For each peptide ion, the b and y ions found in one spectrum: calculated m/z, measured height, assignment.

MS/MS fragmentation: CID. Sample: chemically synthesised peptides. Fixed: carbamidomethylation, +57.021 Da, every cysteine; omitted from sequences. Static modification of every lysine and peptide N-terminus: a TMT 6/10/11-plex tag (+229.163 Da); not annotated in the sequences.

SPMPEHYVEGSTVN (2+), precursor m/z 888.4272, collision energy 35
```text
317.202 | 86 "b1+";
536.260 | 400 "b7++";
545.295 | 428 "b3+";
585.794 | 657 "b8++";
606.273 | 86 "y6+";
650.316 | 970 "b9++";
678.826 | 999 "b10++";
705.341 | 86 "y7+";
722.342 | 514 "b11++";
771.391 | 371 "b5+";
772.866 | 285 "b12++";
822.400 | 428 "b13++";
868.405 | 57 "y8+";
908.450 | 371 "b6+";
1005.464 | 86 "y9+";
1071.513 | 400 "b7+";
1170.582 | 571 "b8+";
1231.559 | 200 "y11+";
1299.624 | 285 "b9+";
1356.646 | 57 "b10+";
1443.678 | 57 "b11+";
1459.652 | 86 "y13+"
```

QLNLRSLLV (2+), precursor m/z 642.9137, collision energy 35
```text
231.170 | 90 "y2+";
344.254 | 70 "y3+";
358.229 | 120 "b1+";
427.774 | 200 "b5++";
464.303 | 20 "y8++";
471.313 | 170 "b2+";
527.832 | 370 "b7++";
584.374 | 999 "b8++";
585.356 | 200 "b3+";
587.388 | 60 "y5+";
698.440 | 80 "b4+";
700.472 | 50 "y6+";
814.515 | 100 "y7+";
854.541 | 10 "b5+";
927.599 | 200 "y8+";
941.573 | 480 "b6+";
1054.657 | 170 "b7+"
```

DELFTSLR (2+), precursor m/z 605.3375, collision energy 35
```text
175.119 | 180 "y1+";
238.645 | 20 "y4++";
288.203 | 70 "y2+";
312.179 | 20 "y5++";
345.197 | 709 "b1+";
375.235 | 90 "y3+";
433.243 | 10 "y7++";
474.240 | 759 "b2+";
476.283 | 170 "y4+";
587.324 | 999 "b3+";
623.351 | 260 "y5+";
734.392 | 839 "b4+";
736.435 | 879 "y6+";
835.440 | 509 "b5+";
865.478 | 889 "y7+";
922.472 | 739 "b6+";
1035.556 | 340 "b7+"
```

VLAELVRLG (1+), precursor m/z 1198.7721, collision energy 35
```text
442.323 | 190 "b2+";
444.293 | 20 "y4+";
513.360 | 230 "b3+";
557.377 | 290 "y5+";
642.402 | 819 "b4+";
686.420 | 40 "y6+";
755.486 | 939 "b5+";
757.457 | 70 "y7+";
854.555 | 779 "b6+";
870.541 | 80 "y8+";
1010.656 | 999 "b7+";
1123.740 | 559 "b8+"
```

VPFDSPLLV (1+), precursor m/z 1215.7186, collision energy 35
```text
441.307 | 40 "y4+";
528.339 | 10 "y5+";
573.360 | 40 "b3+";
688.387 | 999 "b4+";
775.419 | 310 "b5+";
872.472 | 30 "b6+";
887.487 | 500 "y8+";
985.556 | 250 "b7+";
1098.640 | 629 "b8+"
```